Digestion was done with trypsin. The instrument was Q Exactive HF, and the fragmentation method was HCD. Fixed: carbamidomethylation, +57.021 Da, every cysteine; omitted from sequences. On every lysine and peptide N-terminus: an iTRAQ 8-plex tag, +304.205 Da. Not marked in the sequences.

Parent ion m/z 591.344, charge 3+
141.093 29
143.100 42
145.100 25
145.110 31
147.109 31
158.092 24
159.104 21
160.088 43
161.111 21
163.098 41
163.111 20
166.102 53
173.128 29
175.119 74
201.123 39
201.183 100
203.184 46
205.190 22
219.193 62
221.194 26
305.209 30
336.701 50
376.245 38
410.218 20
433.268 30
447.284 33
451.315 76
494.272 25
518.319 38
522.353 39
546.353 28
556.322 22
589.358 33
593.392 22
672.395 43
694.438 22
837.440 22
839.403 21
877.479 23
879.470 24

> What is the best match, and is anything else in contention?
AAAATM[Oxidation]LQTAAK 99%

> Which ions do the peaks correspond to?
305.209  whole tag
376.245  b1
447.284  b2
451.315  y1
518.319  b3
522.353  y2
589.358  b4
593.392  y3
672.395  b5-H2O
694.438  y4
837.440  b6